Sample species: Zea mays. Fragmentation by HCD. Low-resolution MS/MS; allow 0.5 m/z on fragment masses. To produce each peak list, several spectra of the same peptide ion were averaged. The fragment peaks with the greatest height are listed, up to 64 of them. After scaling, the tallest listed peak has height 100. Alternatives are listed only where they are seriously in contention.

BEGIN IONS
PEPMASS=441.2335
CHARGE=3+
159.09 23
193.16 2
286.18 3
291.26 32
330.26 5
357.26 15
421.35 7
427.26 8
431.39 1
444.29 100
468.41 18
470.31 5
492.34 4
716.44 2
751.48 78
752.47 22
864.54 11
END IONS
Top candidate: GTLDAIGLHPDGR [confident]
Elemental formula: C56H92N18O19; Monoisotopic mass: 1320.6786 Da; Matched intensity: 89%; Bond coverage: 6 of 12; Order not shown by the fragments: G1-T2, L3-D4, G7-L8, P10-R13
Explained peaks:
b2	159.09
b6(2+)	286.18
y5(2+)	291.26
y3-17	330.26
y4-17	427.26
y4	444.29
y9(2+)	468.41
y7	751.48
y7 13C	752.47
y8	864.54